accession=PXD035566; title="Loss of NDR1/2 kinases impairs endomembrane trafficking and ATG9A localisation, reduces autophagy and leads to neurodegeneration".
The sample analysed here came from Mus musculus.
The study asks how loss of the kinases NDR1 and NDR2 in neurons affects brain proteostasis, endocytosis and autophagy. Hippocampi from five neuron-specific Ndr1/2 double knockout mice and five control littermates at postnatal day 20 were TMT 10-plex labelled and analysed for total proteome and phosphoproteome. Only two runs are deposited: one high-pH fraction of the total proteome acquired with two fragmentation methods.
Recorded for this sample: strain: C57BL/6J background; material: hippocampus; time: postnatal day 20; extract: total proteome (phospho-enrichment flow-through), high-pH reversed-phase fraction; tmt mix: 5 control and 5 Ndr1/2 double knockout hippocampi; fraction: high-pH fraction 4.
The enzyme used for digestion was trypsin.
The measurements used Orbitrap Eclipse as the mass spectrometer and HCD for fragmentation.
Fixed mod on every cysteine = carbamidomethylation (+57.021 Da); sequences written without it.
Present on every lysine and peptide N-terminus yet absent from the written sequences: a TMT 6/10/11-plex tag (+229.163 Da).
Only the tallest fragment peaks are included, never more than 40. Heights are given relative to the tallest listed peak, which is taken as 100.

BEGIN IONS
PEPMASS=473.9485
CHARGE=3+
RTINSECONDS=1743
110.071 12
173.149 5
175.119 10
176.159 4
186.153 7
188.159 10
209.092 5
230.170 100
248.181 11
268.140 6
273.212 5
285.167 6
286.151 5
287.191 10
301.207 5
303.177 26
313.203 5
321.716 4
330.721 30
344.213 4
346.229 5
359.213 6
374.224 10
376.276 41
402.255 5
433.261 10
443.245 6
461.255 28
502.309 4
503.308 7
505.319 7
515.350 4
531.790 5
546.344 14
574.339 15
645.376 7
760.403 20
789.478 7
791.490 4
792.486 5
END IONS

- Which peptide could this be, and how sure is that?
  GSSLADQRK, 0.99

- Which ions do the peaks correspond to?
  230.170 [cleaved tag]; 376.276 [y1]; 330.721 [y3++]; 461.255 [b3]; 760.403 [b6]; 574.339 [b4]; 546.344 [a4]; 433.261 [a3]; 287.191 [b1]; 374.224 [b2]; 645.376 [b5]; 443.245 [b3-H2O]; 346.229 [a2]; 515.350 [y2-NH3]

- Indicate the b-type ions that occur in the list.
  b1, b2, b3, b4, b5 and b6.

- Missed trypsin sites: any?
  missed=1; after R8.